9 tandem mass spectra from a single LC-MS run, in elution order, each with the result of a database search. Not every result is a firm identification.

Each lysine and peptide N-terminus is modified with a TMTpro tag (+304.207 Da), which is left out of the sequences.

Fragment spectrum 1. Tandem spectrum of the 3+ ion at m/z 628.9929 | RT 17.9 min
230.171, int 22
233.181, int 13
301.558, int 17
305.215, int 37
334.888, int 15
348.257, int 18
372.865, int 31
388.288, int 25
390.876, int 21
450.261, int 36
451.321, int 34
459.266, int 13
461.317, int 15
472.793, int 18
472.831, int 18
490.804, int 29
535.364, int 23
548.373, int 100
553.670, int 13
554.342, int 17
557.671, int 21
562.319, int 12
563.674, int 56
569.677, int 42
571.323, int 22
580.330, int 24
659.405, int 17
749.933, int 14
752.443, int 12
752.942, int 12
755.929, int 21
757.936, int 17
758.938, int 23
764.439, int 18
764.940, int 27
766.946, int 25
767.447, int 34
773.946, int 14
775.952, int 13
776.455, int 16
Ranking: {"RGS(ph)RS(ph)SIEPK": "very low", "RGSRS(ph)S(ph)IEPK": "very low", "RGS(ph)RSS(ph)IEPK": "very low"}
Positional isomers that this scan does not fully resolve.
Annotated peaks (best match): [(451.321, "y1"), (548.373, "y2"), (461.317, "b1"), (659.405, "y3-H2O"), (305.215, "whole tag")]

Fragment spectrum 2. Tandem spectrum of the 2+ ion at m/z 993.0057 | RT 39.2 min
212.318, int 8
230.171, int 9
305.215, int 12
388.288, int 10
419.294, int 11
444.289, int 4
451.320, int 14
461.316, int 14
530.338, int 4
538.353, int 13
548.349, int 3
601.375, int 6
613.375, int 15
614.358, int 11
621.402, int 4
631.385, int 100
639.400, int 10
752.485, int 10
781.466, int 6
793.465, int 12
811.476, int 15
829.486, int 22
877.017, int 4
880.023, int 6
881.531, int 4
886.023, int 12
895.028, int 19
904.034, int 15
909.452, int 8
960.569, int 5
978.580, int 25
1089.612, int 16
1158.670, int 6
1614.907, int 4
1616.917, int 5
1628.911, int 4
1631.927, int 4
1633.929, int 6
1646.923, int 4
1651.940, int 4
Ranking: {"RST(ph)PT(ph)PELTSK": "high"}
Modified residues: phosphorylation on T3 and phosphorylation on T5 | Share of listed intensity explained: 49%
Annotated peaks: [(451.320, "y1"), (538.353, "y2"), (639.400, "y3"), (752.485, "y4"), (881.531, "y5"), (978.580, "y6"), (461.316, "b1"), (548.349, "b2"), (960.569, "y6-H2O"), (1158.670, "y8-H3PO4"), (530.338, "b2-H2O"), (631.385, "b3-H3PO4"), (909.452, "b5-H3PO4"), (305.215, "whole tag")]

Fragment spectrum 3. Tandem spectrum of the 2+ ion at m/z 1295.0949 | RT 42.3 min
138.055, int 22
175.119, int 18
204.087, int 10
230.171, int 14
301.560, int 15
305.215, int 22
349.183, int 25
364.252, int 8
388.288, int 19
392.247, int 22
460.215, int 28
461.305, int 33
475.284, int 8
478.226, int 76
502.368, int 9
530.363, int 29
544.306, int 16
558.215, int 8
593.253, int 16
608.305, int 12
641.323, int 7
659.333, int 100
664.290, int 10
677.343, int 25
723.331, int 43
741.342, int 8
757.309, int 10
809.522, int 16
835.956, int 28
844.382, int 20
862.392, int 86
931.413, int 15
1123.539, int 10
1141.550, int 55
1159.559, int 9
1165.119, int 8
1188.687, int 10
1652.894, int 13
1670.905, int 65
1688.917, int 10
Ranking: {"SM(ox)S(ph)DPKPLS(ph)PTADESSR": "high"}
Modified residues: oxidation on M2, phosphorylation on S3 and phosphorylation on S9 | Share of listed intensity explained: 63%
Annotated peaks: [(175.119, "y1"), (349.183, "y3"), (478.226, "y4"), (593.253, "y5"), (664.290, "y6"), (862.392, "y8"), (392.247, "b1"), (460.215, "y4-H2O"), (844.382, "y8-H2O"), (931.413, "y9-H3PO4"), (1141.550, "y11-H3PO4"), (1670.905, "y13-H3PO4"), (835.956, "y13-H3PO4^2+"), (475.284, "b2-CH4SO"), (608.305, "b3-H3PO4"), (723.331, "b4-H3PO4"), (757.309, "b4-CH4SO"), (364.252, "a1"), (502.368, "int PK-CO"), (530.363, "int PK"), (305.215, "whole tag")]

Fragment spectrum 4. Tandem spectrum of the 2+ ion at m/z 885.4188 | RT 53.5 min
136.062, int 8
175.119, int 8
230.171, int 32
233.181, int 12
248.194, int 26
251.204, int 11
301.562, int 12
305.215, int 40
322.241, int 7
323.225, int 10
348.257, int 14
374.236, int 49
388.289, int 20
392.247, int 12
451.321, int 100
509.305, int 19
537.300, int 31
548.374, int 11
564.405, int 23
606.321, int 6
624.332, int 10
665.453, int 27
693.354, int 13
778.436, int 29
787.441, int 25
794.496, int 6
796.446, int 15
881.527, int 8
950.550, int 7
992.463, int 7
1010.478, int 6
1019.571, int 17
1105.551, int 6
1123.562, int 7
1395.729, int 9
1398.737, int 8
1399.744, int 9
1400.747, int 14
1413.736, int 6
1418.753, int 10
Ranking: {"SYS(ph)S(ph)SETLK": "low", "S(ph)YSS(ph)SETLK": "low"}
Positional isomers that this scan does not fully resolve.
Annotated peaks (best match): [(451.321, "y1"), (564.405, "y2"), (665.453, "y3"), (794.496, "y4"), (881.527, "y5"), (392.247, "b1"), (950.550, "y6-H3PO4"), (537.300, "b2-H2O"), (624.332, "b3-H3PO4"), (305.215, "whole tag")]

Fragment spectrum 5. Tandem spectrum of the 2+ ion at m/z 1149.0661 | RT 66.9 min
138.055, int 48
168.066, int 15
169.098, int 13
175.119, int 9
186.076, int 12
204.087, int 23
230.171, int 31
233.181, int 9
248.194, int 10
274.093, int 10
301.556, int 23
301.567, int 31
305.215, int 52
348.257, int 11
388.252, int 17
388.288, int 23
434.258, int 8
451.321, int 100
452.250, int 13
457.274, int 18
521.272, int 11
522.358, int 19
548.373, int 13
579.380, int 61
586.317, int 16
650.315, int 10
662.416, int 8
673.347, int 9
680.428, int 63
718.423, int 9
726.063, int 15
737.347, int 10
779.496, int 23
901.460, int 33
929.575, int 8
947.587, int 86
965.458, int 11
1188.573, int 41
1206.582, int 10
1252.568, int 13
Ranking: {"M(ox)S(ph)ESLDTADPAVTGAK": "moderate", "M(ox)SES(ph)LDTADPAVTGAK": "very low"}
Positional isomers that this scan does not fully resolve.
Annotated peaks (best match): [(451.321, "y1"), (522.358, "y2"), (579.380, "y3"), (680.428, "y4"), (779.496, "y5"), (947.587, "y7"), (452.250, "b1"), (662.416, "y4-H2O"), (929.575, "y7-H2O"), (521.272, "b2-H3PO4"), (650.315, "b3-H3PO4"), (737.347, "b4-H3PO4"), (965.458, "b6-H3PO4"), (1252.568, "b9-H3PO4"), (169.098, "int PA"), (305.215, "whole tag")]

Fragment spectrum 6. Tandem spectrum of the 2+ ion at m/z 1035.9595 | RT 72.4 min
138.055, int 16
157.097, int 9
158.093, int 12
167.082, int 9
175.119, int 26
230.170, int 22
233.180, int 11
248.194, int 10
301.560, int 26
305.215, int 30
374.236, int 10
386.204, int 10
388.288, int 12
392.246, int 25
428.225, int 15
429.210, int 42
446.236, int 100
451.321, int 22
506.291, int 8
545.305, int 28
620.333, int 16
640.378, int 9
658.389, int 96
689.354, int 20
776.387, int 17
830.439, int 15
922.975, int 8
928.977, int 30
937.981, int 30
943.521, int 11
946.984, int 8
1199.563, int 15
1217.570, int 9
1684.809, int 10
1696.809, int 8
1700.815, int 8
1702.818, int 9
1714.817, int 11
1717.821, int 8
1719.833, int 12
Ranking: {"SGGNS(ph)SSS(ph)LGDIVPSSR": "very low", "SGGNS(ph)SS(ph)SLGDIVPSSR": "very low", "SGGNSS(ph)SS(ph)LGDIVPSSR": "very low", "SGGNSS(ph)S(ph)SLGDIVPSSR": "very low"}
Positional isomers that this scan does not fully resolve.
Annotated peaks (best match): [(175.119, "y1"), (446.236, "y4"), (545.305, "y5"), (658.389, "y6"), (830.439, "y8"), (943.521, "y9"), (392.246, "b1"), (506.291, "b3"), (620.333, "b4"), (158.093, "y1-NH3"), (428.225, "y4-H2O"), (429.210, "y4-NH3"), (640.378, "y6-H2O"), (689.354, "b5-H3PO4"), (776.387, "b6-H3PO4"), (305.215, "whole tag")]

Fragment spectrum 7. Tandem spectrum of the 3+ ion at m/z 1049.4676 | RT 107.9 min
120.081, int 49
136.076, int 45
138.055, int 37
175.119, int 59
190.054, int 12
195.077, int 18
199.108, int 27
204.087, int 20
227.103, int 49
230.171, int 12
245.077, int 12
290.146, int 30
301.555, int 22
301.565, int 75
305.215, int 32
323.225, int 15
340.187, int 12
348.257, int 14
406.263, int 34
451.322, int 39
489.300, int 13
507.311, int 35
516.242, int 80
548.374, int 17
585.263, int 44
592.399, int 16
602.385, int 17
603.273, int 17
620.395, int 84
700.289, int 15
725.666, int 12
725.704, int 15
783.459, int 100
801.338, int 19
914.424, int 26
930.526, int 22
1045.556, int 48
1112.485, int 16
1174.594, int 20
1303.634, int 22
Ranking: {"TTLYFDEEPELEM(ox)ESLTDS(ph)PEDR": "high"}
Modified residues: oxidation on M13 and phosphorylation on S19 | Share of listed intensity explained: 73%
Annotated peaks: [(175.119, "y1"), (290.146, "y2"), (516.242, "y4"), (406.263, "b1"), (507.311, "b2"), (620.395, "b3"), (783.459, "b4"), (930.526, "b5"), (1045.556, "b6"), (1174.594, "b7"), (1303.634, "b8"), (585.263, "y5-H3PO4"), (700.289, "y6-H3PO4"), (801.338, "y7-H3PO4"), (914.424, "y8-H3PO4"), (489.300, "b2-H2O"), (602.385, "b3-H2O"), (592.399, "a3"), (199.108, "int EP-CO"), (227.103, "int EP"), (245.077, "int DE"), (340.187, "int PEL"), (120.081, "imm F"), (136.076, "imm Y"), (305.215, "whole tag")]

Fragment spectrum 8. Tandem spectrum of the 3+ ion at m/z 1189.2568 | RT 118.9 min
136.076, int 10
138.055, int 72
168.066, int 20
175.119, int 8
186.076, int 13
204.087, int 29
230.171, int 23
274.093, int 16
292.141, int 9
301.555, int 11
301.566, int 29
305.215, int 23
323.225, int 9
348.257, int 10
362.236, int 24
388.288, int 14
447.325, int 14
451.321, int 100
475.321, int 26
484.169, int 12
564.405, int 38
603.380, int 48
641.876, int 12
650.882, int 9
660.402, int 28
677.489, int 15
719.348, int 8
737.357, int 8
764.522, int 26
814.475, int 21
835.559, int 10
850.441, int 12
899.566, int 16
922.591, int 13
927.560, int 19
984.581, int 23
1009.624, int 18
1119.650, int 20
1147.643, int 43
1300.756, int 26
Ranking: {"GLQGPGLGYPTS(ph)S(ph)TEDLQPGHSSASLIK": "very low", "GLQGPGLGYPTS(ph)ST(ph)EDLQPGHSSASLIK": "very low", "GLQGPGLGYPTSS(ph)T(ph)EDLQPGHSSASLIK": "very low", "GLQGPGLGYPT(ph)S(ph)STEDLQPGHSSASLIK": "very low"}
Positional isomers that this scan does not fully resolve.
Annotated peaks (best match): [(451.321, "y1"), (564.405, "y2"), (677.489, "y3"), (764.522, "y4"), (835.559, "y5"), (922.591, "y6"), (1009.624, "y7"), (1300.756, "y10"), (650.882, "y10^2+"), (362.236, "b1"), (475.321, "b2"), (603.380, "b3"), (660.402, "b4"), (814.475, "b6"), (927.560, "b7"), (984.581, "b8"), (1147.643, "b9"), (641.876, "y10-H2O^2+"), (447.325, "a2"), (899.566, "a7"), (1119.650, "a9"), (292.141, "int PGH"), (136.076, "imm Y"), (305.215, "whole tag")]

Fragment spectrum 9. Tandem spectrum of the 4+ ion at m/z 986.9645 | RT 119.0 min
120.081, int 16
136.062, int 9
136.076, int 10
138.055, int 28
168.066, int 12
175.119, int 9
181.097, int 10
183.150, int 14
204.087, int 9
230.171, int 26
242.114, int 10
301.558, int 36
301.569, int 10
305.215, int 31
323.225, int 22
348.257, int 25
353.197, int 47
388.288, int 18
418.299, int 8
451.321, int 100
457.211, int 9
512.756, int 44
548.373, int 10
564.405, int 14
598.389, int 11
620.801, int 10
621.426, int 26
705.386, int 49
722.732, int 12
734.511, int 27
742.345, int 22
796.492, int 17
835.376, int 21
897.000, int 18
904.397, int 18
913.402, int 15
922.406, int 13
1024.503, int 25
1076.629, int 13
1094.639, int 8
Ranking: {"REDGFDFS(ph)NEADSSIPGS(ph)PIQHGSTDLGIK": "low", "REDGFDFS(ph)NEADSSIPGSPIQHGS(ph)TDLGIK": "very low", "REDGFDFS(ph)NEADSSIPGSPIQHGST(ph)DLGIK": "very low"}
Positional isomers that this scan does not fully resolve.
Annotated peaks (best match): [(451.321, "y1"), (564.405, "y2"), (621.426, "y3"), (734.511, "y4"), (1094.639, "y8"), (705.386, "b3"), (353.197, "b3^2+"), (1024.503, "b6"), (512.756, "b6^2+"), (1076.629, "y8-H2O"), (897.000, "y15-H3PO4^2+"), (620.801, "b8-H3PO4^2+"), (742.345, "b10-H3PO4^2+"), (835.376, "b12-H3PO4^2+"), (922.406, "b14-H3PO4^2+"), (120.081, "imm F"), (305.215, "whole tag")]

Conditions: The sample material stems from Mus musculus. Brain proteome and phosphoproteome of APP knock-in (NL-G-F) mice were profiled with TMT labelling and compared with wild type controls to understand molecular changes in amyloid pathology. Sample conditions: material: brain. Digest: trypsin. Fragmentation: HCD; instrument: Q Exactive HF.